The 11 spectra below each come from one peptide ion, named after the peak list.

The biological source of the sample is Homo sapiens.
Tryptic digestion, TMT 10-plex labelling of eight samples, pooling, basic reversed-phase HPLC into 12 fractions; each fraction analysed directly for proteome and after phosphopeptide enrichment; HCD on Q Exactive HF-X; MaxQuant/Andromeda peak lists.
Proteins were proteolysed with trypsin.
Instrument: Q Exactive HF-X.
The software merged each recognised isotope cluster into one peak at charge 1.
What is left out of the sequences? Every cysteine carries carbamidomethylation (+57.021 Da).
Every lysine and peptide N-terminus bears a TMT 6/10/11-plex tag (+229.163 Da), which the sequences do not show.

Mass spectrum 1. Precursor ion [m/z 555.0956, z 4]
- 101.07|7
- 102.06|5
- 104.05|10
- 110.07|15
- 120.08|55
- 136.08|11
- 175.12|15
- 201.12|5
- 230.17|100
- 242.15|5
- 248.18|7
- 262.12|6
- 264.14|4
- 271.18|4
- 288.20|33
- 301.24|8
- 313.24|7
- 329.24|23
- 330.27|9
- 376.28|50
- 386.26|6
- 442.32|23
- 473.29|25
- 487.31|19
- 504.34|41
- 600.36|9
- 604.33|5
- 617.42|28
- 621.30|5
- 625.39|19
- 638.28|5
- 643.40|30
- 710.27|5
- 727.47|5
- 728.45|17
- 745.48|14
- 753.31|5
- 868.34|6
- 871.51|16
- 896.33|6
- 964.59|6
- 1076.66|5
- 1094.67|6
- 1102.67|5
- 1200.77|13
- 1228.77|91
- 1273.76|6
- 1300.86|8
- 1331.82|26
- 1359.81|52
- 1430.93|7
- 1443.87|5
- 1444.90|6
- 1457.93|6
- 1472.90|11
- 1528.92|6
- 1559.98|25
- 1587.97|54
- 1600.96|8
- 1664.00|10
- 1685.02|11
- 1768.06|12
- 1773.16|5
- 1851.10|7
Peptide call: VLNSLDKMIQLQK
Probability correct: 99%
Alternative assignments: none found
Peak labels: immonium Q at 101.07, immonium M at 104.05, internal-SL at 201.12, cleaved tag at 230.17, internal-IQ at 242.15, a1 at 301.24, b1 at 329.24, y1 at 376.28, b2 at 442.32, internal-DK at 473.29, y2-NH3 at 487.31, y2 at 504.34, internal-DKM at 604.33, y3 at 617.42, b4-H2O at 625.39, b4 at 643.40, y4-H2O at 727.47, y4-NH3 at 728.45, y4 at 745.48, b6 at 871.51, a7 at 1200.77, b7 at 1228.77, a8 at 1331.82, b8 at 1359.81, y8-H2O at 1443.87, a9 at 1444.90, b9 at 1472.90, b10 at 1600.96

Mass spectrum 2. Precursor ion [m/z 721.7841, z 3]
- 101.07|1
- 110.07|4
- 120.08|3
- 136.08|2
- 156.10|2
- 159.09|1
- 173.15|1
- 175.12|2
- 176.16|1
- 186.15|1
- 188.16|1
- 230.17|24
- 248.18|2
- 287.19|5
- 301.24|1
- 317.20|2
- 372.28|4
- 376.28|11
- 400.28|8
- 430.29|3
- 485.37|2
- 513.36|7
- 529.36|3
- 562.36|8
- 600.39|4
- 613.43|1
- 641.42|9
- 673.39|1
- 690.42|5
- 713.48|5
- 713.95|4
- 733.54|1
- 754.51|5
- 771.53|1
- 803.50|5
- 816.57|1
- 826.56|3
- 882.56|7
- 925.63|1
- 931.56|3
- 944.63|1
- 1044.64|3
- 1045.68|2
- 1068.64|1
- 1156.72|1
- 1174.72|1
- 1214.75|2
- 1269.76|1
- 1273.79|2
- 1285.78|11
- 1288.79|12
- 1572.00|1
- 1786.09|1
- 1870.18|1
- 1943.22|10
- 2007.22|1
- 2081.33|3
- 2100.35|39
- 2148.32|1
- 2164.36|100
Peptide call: SLVALLVETQM(+15.99)KK
Probability correct: 90%
Alternative assignments: none found
Peak labels: immonium Q at 101.07, cleaved tag at 230.17, b1 at 317.20, y1 at 376.28, b2 at 430.29, b3 at 529.36, b4 at 600.39, b5 at 713.48, y2 at 733.54, y3-CH4SO at 816.57, b6 at 826.56, b7 at 925.63, y4-CH4SO at 944.63, y5-CH4SO at 1045.68, y6-CH4SO at 1174.72, y7-CH4SO at 1273.79

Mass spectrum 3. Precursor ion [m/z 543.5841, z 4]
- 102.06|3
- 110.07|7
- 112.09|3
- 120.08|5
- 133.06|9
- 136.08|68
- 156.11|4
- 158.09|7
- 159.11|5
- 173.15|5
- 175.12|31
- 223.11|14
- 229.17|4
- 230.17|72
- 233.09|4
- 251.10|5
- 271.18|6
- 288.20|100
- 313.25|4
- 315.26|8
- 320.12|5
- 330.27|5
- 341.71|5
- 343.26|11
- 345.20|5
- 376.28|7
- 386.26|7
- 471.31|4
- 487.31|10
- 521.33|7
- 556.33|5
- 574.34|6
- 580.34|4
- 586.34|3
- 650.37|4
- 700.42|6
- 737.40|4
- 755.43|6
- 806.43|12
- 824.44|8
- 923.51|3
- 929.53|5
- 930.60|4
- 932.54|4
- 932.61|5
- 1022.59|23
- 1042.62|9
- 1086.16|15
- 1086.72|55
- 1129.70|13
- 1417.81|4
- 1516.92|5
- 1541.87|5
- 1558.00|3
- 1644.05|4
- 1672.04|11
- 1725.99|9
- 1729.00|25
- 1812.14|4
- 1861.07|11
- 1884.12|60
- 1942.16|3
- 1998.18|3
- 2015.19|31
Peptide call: ISNLKDAKNPDLR
Probability correct: 99%
Alternative assignments: none found
Peak labels: immonium R-NH3 at 112.09, y1-NH3 at 158.09, y1 at 175.12, cleaved tag at 230.17, y2-NH3 at 271.18, y2 at 288.20, a1 at 315.26, b1 at 343.26, internal-NLKD at 700.42, y7 at 1042.62, parent++ at 1086.16, b6 at 1129.70, b8 at 1558.00, a9 at 1644.05, b9 at 1672.04, b11 at 1884.12

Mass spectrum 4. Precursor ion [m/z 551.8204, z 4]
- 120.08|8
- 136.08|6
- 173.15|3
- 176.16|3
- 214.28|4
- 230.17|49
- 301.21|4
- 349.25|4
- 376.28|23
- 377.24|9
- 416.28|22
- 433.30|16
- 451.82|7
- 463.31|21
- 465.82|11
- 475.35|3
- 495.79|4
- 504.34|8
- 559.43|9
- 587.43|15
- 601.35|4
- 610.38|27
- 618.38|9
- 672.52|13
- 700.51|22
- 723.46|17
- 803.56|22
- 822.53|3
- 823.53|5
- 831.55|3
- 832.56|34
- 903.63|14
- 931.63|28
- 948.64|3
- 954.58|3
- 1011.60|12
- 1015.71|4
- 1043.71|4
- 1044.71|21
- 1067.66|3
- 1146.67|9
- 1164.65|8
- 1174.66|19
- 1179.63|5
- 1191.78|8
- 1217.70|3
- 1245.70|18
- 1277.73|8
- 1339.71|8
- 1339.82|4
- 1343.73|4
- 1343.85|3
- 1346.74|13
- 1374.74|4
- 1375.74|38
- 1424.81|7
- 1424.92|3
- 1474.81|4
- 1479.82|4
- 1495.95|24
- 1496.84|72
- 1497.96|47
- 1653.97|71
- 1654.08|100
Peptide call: RLPWATGYAEVINAGK
Probability correct: 90%
Alternative assignments: none found
Peak labels: immonium Y at 136.08, cleaved tag at 230.17, y1 at 376.28, y2 at 433.30, y3 at 504.34, y4-NH3 at 601.35, y4 at 618.38, b6 at 954.58, b7 at 1011.60, a8 at 1146.67, b8 at 1174.66, a9 at 1217.70, b9 at 1245.70, a10 at 1346.74, b10 at 1374.74

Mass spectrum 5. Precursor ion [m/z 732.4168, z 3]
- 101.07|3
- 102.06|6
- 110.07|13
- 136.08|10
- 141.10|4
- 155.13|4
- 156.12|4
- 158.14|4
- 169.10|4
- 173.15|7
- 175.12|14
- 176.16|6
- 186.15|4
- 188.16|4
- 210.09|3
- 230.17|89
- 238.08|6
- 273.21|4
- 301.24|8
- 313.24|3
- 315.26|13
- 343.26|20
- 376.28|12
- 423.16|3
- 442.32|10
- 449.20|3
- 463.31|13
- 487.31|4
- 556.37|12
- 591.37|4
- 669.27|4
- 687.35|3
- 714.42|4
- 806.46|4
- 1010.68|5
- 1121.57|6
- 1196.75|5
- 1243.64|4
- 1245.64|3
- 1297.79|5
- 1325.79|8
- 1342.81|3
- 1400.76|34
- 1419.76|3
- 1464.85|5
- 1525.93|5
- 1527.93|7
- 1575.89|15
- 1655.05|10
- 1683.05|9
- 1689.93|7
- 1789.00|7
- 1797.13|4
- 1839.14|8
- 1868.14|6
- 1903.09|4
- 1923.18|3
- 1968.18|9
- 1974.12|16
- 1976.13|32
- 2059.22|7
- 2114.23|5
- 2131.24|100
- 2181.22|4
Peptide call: IVNPKGEEKPSM(+15.99)Y
Probability correct: 90%
Alternative assignments: none found
Peak labels: immonium E at 102.06, immonium Y at 136.08, cleaved tag at 230.17, a1 at 315.26, b1 at 343.26, b2 at 442.32, y4-CH4SO at 449.20, b3 at 556.37, y5-CH4SO at 806.46, b5 at 1010.68, y8-CH4SO at 1121.57, b7 at 1196.75, a8 at 1297.79, b8 at 1325.79, y10-CH4SO at 1575.89, a9 at 1655.05, b9 at 1683.05, y11-CH4SO at 1689.93, y12-CH4SO at 1789.00

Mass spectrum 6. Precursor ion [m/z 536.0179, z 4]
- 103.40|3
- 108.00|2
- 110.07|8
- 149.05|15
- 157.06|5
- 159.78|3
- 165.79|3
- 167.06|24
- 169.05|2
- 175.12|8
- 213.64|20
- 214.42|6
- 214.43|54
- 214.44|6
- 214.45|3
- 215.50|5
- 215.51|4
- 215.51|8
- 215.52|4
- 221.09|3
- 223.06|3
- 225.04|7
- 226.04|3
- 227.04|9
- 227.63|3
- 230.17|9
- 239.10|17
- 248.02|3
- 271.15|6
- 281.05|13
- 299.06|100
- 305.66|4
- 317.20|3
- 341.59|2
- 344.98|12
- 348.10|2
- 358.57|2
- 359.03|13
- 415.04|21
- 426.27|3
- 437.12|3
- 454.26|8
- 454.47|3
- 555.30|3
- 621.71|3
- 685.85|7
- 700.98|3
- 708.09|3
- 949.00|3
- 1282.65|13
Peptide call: SHSSGSSSSSSSEAKDR
Probability correct: 90%
Alternative assignments: none found
Peak labels: immonium H at 110.07, y1 at 175.12, b2++ at 227.63, cleaved tag at 230.17, b3++ at 271.15, b4-H2O++ at 305.66, b1 at 317.20, a2 at 426.27, b2 at 454.26, y10 at 1282.65

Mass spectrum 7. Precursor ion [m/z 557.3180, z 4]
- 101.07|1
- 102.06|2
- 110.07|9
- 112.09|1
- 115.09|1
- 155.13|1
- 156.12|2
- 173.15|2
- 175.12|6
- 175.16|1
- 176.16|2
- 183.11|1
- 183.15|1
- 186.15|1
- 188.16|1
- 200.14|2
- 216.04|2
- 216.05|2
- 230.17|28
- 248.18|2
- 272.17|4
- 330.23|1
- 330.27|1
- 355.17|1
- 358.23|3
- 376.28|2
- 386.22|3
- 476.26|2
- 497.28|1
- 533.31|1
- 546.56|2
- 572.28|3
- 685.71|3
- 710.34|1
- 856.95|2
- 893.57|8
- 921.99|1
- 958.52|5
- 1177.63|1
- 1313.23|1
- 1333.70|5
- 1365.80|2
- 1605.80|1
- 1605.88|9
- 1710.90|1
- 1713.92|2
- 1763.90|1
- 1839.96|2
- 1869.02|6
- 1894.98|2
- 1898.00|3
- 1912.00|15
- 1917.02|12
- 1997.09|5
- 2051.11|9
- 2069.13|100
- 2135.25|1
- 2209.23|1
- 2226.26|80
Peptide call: QGQCTKGDKCK
Probability correct: 90%
Alternative assignments: none found
Peak labels: immonium Q at 101.07, cleaved tag at 230.17, a1 at 330.23, b1 at 358.23, y1 at 376.28, y5++ at 533.31, y3 at 893.57, b8 at 1333.70, y10 at 1869.02, parent at 2226.26

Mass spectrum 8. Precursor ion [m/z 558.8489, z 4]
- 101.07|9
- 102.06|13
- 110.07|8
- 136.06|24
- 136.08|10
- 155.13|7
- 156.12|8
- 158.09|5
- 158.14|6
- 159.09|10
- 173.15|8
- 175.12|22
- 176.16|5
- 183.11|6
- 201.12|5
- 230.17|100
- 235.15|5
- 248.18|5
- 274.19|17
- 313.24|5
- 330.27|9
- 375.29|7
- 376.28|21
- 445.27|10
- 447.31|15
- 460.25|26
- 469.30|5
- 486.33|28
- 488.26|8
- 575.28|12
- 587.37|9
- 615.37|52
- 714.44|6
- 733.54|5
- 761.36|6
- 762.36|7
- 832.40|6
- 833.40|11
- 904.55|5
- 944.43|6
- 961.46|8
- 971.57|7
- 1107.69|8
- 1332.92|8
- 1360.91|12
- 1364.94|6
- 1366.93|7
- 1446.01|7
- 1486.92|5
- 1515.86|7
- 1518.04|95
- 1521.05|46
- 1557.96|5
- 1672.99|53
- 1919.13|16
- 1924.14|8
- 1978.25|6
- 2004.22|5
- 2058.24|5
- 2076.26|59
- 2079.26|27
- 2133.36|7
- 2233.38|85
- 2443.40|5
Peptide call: TKSEKPAGADLAK
Probability correct: 90%
Alternative assignments: none found
Peak labels: immonium E at 102.06, cleaved tag at 230.17, y1 at 376.28, y2 at 447.31, b4 at 904.55, y8 at 971.57, b8 at 1486.92, b9 at 1557.96, b10 at 1672.99

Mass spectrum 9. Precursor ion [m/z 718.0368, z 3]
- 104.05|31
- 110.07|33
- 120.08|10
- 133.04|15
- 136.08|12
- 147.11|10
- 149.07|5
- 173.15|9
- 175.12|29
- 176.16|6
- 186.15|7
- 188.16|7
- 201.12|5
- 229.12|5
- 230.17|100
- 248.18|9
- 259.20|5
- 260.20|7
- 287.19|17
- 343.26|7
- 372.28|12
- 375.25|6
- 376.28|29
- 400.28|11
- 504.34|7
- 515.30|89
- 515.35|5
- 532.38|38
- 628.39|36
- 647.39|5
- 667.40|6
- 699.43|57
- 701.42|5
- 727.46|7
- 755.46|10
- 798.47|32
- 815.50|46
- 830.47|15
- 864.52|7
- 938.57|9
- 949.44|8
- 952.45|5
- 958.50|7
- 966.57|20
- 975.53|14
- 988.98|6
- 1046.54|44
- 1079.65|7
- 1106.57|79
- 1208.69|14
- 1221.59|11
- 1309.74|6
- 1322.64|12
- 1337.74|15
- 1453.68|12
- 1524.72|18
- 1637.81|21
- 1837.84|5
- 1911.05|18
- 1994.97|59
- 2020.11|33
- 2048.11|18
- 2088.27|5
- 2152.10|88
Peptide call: GLDIAMTDMCPGEKR
Probability correct: 99%
Alternative assignments: none found
Peak labels: immonium M at 104.05, immonium C(cam) at 133.04, y1 at 175.12, internal-LD-CO at 201.12, internal-LD at 229.12, cleaved tag at 230.17, a1 at 259.20, b1 at 287.19, a2 at 372.28, b2 at 400.28, b3 at 515.30, y2-NH3 at 515.35, y2 at 532.38, b4 at 628.39, b5 at 699.43, y4-NH3 at 701.42, y5-NH3 at 798.47, y5 at 815.50, b6 at 830.47, y6-NH3 at 958.50, y6 at 975.53, b8 at 1046.54, y7 at 1106.57, y8 at 1221.59, y9 at 1322.64, y10 at 1453.68, y11 at 1524.72, y12 at 1637.81, parent at 2152.10

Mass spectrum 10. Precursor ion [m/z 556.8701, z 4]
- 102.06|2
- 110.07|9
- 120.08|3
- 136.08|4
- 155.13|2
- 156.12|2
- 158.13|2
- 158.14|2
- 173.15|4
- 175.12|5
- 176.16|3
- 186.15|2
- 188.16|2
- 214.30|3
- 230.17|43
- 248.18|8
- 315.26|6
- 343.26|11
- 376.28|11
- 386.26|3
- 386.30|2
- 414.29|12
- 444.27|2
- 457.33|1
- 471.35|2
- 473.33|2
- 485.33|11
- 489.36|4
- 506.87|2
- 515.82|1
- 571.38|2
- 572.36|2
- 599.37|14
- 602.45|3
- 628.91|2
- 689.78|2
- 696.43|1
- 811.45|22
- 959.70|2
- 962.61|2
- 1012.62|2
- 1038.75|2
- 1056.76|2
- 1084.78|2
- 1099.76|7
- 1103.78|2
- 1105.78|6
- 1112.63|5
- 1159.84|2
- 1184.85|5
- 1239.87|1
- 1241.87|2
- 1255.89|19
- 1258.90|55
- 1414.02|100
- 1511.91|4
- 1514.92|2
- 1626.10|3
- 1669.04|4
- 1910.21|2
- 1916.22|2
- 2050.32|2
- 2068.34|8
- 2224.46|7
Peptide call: LAANPDPKKLLK
Probability correct: 99%
Alternative assignments: none found
Peak labels: cleaved tag at 230.17, a1 at 315.26, b1 at 343.26, y1 at 376.28, a2 at 386.30, b2 at 414.29, a3 at 457.33, y2-H2O at 471.35, b3 at 485.33, y2 at 489.36, a4 at 571.38, b4 at 599.37, y3 at 602.45, b5 at 696.43, b6 at 811.45, y4 at 959.70, internal-PKKLL at 1038.75, y6 at 1414.02, y8 at 1626.10, parent at 2224.46

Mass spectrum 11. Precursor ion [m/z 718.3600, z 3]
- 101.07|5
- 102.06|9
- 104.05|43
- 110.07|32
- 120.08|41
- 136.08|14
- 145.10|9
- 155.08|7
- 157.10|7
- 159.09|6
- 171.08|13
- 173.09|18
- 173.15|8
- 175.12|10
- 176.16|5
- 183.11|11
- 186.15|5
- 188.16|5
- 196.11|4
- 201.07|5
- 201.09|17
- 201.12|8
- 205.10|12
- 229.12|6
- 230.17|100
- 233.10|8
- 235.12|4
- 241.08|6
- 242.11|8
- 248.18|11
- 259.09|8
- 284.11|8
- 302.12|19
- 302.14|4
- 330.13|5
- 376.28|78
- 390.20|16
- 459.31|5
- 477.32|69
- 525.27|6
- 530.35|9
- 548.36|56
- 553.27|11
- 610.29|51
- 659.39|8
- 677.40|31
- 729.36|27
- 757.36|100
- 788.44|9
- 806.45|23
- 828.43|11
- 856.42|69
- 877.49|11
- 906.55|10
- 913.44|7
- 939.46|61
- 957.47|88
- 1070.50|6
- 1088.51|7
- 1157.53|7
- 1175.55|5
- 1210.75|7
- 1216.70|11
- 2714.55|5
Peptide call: CYGFVTMSTAEEATK
Probability correct: 99%
Alternative assignments: none found
Peak labels: immonium E at 102.06, immonium M at 104.05, immonium F at 120.08, immonium Y at 136.08, internal-TA-CO at 145.10, internal-TA-H2O at 155.08, internal-TA at 173.09, internal-VT-H2O at 183.11, internal-AE at 201.09, internal-VT at 201.12, internal-TM-CO at 205.10, cleaved tag at 230.17, internal-TM at 233.10, internal-EE-H2O at 241.08, internal-EE at 259.09, internal-TAE at 302.14, internal-AEE at 330.13, y1 at 376.28, b1 at 390.20, y2-H2O at 459.31, y2 at 477.32, a2 at 525.27, y3-H2O at 530.35, y3 at 548.36, b2 at 553.27, b3 at 610.29, y4-H2O at 659.39, y4 at 677.40, a4 at 729.36, b4 at 757.36, y5-H2O at 788.44, y5 at 806.45, a5 at 828.43, b5 at 856.42, y6 at 877.49, b6-H2O at 939.46, b6 at 957.47, b7-H2O at 1070.50, b7 at 1088.51, b8-H2O at 1157.53, b8 at 1175.55